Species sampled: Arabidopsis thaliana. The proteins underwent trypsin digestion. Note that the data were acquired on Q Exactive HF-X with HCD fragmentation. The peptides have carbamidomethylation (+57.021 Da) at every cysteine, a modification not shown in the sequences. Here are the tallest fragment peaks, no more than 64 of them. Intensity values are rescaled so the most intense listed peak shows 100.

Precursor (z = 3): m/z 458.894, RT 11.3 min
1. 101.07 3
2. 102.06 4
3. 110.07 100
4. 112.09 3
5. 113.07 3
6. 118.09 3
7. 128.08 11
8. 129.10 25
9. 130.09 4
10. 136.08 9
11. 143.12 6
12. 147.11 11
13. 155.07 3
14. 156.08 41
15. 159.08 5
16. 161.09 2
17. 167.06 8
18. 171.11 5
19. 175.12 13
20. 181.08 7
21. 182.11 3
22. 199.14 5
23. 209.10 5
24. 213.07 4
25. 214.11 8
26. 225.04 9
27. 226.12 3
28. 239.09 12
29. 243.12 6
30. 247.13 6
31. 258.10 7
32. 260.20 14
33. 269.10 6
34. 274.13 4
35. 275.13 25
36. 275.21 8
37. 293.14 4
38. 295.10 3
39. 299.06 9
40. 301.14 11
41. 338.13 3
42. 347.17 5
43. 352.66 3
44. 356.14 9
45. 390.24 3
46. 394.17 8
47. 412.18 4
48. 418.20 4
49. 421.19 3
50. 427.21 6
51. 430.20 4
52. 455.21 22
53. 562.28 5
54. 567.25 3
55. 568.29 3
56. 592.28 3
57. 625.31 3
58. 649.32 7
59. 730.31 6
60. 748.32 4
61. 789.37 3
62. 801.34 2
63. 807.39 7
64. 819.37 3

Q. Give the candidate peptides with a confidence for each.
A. HAM[Oxidation]VLGTSGDDKK - 0.99

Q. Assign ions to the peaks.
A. 110.07 is immonium H, 129.10 is y1-H2O, 130.09 is y1-NH3, 147.11 is y1, 209.10 is b2, 275.21 is y2, 338.13 is b3-H2O, 356.14 is b3, 390.24 is y3, 427.21 is a4, 455.21 is b4, 562.28 is y5, 568.29 is b5, 625.31 is b6, 649.32 is y6, 789.37 is y8-H2O, 807.39 is y8

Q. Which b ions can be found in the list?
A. b2, b3, b4, b5 and b6.

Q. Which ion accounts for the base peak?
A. What appears at m/z 110.07 is immonium H, namely the immonium ion of histidine.